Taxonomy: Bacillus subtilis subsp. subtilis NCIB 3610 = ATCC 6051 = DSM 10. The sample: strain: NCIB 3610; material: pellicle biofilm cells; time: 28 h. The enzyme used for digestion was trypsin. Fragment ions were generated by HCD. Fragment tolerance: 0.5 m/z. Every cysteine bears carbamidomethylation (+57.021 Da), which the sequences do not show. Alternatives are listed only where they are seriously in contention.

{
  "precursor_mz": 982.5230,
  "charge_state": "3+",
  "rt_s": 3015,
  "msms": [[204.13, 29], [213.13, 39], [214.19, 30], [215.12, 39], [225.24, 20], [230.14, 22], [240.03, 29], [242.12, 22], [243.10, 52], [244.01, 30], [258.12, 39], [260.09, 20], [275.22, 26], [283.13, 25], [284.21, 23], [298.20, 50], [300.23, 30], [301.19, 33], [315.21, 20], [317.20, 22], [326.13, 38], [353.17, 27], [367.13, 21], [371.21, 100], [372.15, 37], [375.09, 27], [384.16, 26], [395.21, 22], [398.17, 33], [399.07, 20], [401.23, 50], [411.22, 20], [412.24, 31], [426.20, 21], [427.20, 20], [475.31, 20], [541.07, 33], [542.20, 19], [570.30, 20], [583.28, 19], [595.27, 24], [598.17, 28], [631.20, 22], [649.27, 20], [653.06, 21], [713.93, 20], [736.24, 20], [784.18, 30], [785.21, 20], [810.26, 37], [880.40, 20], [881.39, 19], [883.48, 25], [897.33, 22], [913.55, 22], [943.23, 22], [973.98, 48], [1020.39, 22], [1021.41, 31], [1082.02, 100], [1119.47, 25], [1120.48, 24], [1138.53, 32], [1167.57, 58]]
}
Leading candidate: IEQIEGNPVTVGEIDITLYRDDLSKK
Assignment confidence: 90%
Elemental formula: C129H213N33O45
Precursor mass error: +2.7 ppm
Share of listed intensity explained: 28%
Cleavages seen: 8 of 25
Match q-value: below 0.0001
Species: Bacillus subtilis
Observed mass: 2944.547 Da
Ions assigned: 215.12 a2, 243.10 b2, 275.22 y2, 353.17 b3-H2O or y6^2, 371.21 b3, 475.31 y4, 595.27 b5-H2O, 784.18 b7, 883.48 y15^2, 1082.02 y19^2, 1138.53 y20^2, 1167.57 y21^2